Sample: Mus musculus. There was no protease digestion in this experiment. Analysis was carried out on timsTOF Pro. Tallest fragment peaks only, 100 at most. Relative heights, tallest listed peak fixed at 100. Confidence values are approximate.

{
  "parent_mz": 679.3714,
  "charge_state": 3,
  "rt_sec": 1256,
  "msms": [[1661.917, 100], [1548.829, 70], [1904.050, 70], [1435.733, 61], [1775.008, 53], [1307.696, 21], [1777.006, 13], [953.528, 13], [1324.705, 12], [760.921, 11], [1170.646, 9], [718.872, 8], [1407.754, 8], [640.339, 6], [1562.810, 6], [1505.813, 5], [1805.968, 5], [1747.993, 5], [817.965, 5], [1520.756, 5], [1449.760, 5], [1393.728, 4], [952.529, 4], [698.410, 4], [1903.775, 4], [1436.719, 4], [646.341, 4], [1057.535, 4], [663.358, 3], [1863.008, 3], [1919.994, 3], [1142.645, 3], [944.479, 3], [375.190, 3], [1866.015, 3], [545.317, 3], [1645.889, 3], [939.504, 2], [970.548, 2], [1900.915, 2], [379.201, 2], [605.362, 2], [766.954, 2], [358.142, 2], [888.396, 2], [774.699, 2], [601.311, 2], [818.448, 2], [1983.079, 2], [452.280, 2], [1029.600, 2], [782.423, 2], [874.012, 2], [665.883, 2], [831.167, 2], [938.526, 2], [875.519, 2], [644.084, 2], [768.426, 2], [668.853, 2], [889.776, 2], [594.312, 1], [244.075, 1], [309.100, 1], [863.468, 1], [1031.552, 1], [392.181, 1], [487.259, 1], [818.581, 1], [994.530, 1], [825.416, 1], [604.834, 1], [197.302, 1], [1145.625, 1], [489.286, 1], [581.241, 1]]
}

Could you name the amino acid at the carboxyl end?
N (asparagine).

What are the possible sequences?
VGFWRPGSGIIHQIILEN
Reliability: 0.95
Other contenders: none

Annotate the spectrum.
375.190: y3
646.341: b5
944.479: b9
1170.646: b11
1307.696: b12
1435.733: b13
1548.829: b14
1661.917: b15
1775.008: b16
1904.050: b17
952.529: b17^2
1863.008: y16-NH3
1919.994: y17-NH3
782.423: b7-H2O
1142.645: a11
1407.754: a13

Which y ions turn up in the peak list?
y3.

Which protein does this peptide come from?
Aconitate hydratase, mitochondrial (Aco2, Q99KI0), residues 163 to 180.

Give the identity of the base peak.
The peak at m/z 1661.917 is assigned to b15, which represents the first 15 residues (VGFWRPGSGIIHQII), charge 1+.